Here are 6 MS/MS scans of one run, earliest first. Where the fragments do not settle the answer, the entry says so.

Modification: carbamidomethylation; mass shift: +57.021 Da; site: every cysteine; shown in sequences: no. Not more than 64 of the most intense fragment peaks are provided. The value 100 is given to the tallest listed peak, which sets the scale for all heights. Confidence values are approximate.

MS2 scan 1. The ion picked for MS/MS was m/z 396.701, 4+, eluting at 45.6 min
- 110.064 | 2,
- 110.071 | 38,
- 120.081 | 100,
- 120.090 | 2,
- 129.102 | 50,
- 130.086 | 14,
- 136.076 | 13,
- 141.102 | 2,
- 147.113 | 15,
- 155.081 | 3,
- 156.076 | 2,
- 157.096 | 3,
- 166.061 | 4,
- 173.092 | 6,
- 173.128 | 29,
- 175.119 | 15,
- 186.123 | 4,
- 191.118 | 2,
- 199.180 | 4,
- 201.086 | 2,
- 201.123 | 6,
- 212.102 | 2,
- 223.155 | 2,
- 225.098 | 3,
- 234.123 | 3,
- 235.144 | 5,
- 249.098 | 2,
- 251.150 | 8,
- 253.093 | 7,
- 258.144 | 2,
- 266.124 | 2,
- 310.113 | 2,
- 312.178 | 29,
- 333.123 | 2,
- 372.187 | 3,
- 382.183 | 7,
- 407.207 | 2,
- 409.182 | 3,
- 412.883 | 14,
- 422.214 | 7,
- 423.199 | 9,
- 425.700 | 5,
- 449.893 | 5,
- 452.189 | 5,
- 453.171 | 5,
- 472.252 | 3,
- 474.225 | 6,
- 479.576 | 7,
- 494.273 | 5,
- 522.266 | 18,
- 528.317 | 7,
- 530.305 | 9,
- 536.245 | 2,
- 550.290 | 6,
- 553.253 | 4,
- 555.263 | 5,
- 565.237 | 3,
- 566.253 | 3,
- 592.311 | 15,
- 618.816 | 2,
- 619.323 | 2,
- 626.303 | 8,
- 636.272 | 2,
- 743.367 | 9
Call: IHGDVLPSHAQDHR selected as M+2
Confidence in the match: 0.90
From protein: Succinate-semialdehyde dehydrogenase (TRIADDRAFT_24320, B3RUT5)
Location: 134-147
Peaks accounted for: 110.07 -> imm(H) | 312.18 -> y2 | 522.27 -> b5 | 175.12 -> y1 | 423.20 -> b4 | 251.15 -> b2 | 626.30 -> y5 | 382.18 -> y6²⁺ | 474.23 -> y8²⁺ | 452.19 -> HAQD internal | 425.70 -> y7²⁺ | 494.27 -> a5 | 555.26 -> y4 | 409.18 -> HGDV internal | 310.11 -> HGD internal | 212.10 -> b4²⁺ | 223.16 -> a2 | 636.27 -> PSHAQD internal

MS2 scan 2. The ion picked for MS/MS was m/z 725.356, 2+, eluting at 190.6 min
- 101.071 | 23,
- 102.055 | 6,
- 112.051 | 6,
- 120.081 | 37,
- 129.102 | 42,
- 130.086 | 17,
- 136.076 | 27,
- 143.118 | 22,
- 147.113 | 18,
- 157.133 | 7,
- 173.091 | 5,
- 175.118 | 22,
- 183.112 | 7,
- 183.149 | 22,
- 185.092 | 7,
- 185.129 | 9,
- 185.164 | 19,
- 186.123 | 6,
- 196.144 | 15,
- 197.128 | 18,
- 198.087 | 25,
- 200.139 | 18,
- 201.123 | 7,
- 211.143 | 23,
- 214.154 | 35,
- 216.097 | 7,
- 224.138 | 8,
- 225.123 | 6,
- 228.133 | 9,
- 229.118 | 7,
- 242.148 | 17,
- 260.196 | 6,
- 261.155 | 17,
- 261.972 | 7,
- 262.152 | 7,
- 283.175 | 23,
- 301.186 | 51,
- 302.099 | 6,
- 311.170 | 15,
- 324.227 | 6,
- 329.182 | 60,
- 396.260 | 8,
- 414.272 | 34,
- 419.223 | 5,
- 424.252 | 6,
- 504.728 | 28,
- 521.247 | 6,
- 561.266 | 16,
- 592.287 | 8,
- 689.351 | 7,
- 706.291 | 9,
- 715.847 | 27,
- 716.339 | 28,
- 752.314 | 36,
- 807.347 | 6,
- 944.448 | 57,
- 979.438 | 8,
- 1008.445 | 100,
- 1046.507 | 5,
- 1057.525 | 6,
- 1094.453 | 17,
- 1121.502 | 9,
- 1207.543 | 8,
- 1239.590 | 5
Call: QLLDNICACVSR selected as M+1
Confidence in the match: 0.99
From protein: Importin N-terminal domain-containing protein (TRIADDRAFT_60126, B3S7D4)
Location: 908-919
Peaks accounted for: 752.31 -> y6 | 214.15 -> a2 | 716.34 -> parent-NH3²⁺ | 715.85 -> parent-H2O²⁺ | 101.07 -> a1 | 175.12 -> y1 | 1094.45 -> y9 | 242.15 -> b2 | 224.14 -> b2-H2O | 1207.54 -> y10 | 592.29 -> y5 | 979.44 -> y8 | 262.15 -> y2 | 225.12 -> b2-NH3 | 521.25 -> y4

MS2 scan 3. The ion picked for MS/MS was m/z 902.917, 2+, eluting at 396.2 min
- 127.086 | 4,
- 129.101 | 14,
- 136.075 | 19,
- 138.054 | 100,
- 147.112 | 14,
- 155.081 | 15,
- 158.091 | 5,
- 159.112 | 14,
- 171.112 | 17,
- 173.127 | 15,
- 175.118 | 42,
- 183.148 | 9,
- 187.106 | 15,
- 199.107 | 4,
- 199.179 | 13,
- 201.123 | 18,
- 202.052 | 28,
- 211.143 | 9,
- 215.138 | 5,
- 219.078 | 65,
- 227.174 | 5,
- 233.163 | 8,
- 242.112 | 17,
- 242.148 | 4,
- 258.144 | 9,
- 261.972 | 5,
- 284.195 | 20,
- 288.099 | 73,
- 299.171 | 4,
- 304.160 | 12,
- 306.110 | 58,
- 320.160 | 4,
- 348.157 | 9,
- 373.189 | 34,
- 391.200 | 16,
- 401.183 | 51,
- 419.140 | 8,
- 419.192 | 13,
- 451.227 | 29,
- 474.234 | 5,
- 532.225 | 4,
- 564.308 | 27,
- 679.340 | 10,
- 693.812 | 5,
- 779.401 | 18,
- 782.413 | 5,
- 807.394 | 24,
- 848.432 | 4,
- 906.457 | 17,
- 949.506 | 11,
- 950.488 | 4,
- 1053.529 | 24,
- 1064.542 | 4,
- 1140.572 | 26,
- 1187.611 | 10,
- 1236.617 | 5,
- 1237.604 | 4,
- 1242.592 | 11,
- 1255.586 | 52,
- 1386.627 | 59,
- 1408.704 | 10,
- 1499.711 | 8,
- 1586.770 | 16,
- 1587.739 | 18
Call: AM(+15.99)SIMN(+0.98)SFVQDIFER
Confidence in the match: 0.99
From protein: Histone H2B (TRIADDRAFT_27729, B3S2I2)
Location: 57-71
Peaks accounted for: 288.10 -> b3-H2O | 219.08 -> b2 | 1386.63 -> y11 | 306.11 -> b3 | 1255.59 -> y10 | 401.18 -> b4-H2O | 175.12 -> y1 | 451.23 -> y3 | 564.31 -> y4 | 1140.57 -> y9 | 1053.53 -> y8 | 807.39 -> y6 | 201.12 -> SI internal | 242.11 -> b3-CH4SO | 906.46 -> y7 | 391.20 -> a4 | 155.08 -> b2-CH4SO | 173.13 -> SI-CO internal | 419.19 -> b4 | 304.16 -> y2 | 679.34 -> y5 | 348.16 -> M(+15.99)SI internal | 1499.71 -> y12 | 158.09 -> y1-NH3 | 693.81 -> y11²⁺ | 532.23 -> b5-H2O

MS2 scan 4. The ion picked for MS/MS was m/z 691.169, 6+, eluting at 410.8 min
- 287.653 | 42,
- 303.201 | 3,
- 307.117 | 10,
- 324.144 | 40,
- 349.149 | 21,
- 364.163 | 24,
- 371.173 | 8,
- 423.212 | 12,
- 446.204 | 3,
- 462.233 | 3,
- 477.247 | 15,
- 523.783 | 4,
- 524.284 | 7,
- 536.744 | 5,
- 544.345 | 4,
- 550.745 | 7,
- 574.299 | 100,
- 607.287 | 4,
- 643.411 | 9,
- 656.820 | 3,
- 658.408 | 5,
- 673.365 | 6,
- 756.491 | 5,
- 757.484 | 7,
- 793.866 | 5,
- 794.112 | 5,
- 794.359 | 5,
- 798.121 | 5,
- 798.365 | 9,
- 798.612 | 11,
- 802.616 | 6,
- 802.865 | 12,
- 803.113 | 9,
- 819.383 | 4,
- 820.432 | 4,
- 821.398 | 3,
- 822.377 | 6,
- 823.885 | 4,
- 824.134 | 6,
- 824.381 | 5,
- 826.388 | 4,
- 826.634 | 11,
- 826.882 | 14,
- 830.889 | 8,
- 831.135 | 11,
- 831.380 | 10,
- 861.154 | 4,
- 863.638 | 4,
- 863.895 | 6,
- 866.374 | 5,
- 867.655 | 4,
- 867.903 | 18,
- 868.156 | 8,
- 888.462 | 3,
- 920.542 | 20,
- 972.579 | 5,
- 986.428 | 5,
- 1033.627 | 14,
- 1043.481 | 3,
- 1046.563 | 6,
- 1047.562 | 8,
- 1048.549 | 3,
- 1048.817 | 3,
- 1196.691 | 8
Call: WHVEEANPHLVENYETHLQDKDNPHSSIFVPLCGK selected as M+2
Confidence in the match: 0.85
From protein: thiopurine S-methyltransferase (TRIADDRAFT_58746, B3S3J5)
Location: 71-105
Peaks accounted for: 574.30 -> y5 | 287.65 -> y5²⁺ | 324.14 -> b2 | 364.16 -> y3 | 477.25 -> y4 | 423.21 -> b3 | 371.17 -> PLC internal | 550.75 -> b9²⁺ | 673.37 -> y6 | 866.37 -> b7 | 607.29 -> b10²⁺ | 820.43 -> y7 | 656.82 -> b11²⁺

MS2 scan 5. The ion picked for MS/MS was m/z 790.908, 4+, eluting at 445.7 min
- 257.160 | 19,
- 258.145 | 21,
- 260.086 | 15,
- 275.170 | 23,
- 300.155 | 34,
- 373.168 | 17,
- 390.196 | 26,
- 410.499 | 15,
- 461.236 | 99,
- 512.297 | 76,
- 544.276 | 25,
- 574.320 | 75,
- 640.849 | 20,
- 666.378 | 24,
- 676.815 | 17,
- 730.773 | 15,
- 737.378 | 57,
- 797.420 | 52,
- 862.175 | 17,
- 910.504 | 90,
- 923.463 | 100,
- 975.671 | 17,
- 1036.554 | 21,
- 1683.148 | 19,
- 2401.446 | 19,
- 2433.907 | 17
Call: LPNELVMLIADAVLGSDDQQIWYIADQK selected as M+2
Confidence in the match: 0.85
From protein: Importin subunit alpha (TRIADDRAFT_56212, B3RXH6)
Location: 391-418
Peaks accounted for: 923.46 -> y7 | 461.24 -> y4 | 910.50 -> b8 | 574.32 -> y5 | 737.38 -> y6 | 797.42 -> b7 | 300.16 -> IAD internal | 390.20 -> y3 | 666.38 -> b6 | 275.17 -> y2 | 258.15 -> y2-NH3 | 1036.55 -> y8 | 257.16 -> y2-H2O | 373.17 -> y3-NH3 | 260.09 -> GSD internal

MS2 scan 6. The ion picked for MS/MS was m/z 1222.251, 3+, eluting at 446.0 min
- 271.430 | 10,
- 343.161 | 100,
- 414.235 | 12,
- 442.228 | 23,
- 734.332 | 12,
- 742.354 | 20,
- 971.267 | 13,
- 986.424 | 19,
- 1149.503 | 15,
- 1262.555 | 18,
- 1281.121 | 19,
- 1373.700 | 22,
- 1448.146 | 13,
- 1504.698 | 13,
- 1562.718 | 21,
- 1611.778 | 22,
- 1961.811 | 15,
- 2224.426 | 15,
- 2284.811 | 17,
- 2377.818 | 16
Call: LNDVVDDFWAEIADSIEKIEVLYEDAGFEYR selected as M+1
Confidence in the match: 0.60
Peaks accounted for: 343.16 -> b3 | 442.23 -> b4 | 1611.78 -> y27²⁺ | 742.35 -> y6 | 986.42 -> y8 | 1262.56 -> y10 | 1149.50 -> y9 | 1504.70 -> y25²⁺ | 414.24 -> a4

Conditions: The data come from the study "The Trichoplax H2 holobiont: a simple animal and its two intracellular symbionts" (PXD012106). The sample was obtained from Trichoplax sp. H2. Sample conditions: material: whole animals. Protease used: trypsin. Instrument: Q Exactive, HCD.